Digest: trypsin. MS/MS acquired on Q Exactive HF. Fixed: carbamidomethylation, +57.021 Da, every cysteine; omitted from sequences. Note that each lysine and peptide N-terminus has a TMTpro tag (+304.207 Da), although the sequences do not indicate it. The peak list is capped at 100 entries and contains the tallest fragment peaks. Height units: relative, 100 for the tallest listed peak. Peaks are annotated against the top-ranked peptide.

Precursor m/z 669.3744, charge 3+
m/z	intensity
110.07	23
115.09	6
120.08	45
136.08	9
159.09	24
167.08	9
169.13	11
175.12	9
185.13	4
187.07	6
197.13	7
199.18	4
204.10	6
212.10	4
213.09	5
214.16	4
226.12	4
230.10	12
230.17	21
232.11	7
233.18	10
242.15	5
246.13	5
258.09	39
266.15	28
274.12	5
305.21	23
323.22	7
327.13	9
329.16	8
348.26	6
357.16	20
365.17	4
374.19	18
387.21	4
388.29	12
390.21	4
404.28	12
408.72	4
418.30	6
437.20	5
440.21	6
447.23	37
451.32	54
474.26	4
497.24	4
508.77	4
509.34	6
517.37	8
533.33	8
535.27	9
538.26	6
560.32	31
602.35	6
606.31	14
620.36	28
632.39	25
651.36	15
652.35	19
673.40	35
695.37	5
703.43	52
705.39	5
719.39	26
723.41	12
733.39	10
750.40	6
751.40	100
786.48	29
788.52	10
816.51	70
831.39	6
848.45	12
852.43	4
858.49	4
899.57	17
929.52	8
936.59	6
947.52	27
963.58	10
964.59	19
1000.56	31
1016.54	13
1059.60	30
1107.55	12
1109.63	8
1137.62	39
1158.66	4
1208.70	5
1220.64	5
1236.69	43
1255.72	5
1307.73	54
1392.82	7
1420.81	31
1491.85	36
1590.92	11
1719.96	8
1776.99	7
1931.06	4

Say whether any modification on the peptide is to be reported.
No modifications to list.

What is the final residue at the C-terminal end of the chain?
That is arginine (R).

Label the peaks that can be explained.
175.12	y1
305.21	intact tag
357.16	int PVC
387.21	int CLL
390.21	y3
418.30	b1
447.23	y4
533.33	b2
560.32	y5
602.35	b3-H2O
620.36	b3
673.40	y6
723.41	a4
733.39	b4-H2O
751.40	b4
786.48	y7
848.45	b5
899.57	y8
947.52	b6
1059.60	y9
1107.55	b7
1158.66	y10
1220.64	b8
1255.72	y11

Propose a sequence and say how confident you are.
LDSMPVCLLLLGTNR
How sure: very high

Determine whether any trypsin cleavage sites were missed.
No missed cleavages.

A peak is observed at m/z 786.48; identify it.
m/z 786.48 is identified as y7, representing the last 7 residues (LLLGTNR), charge 1+.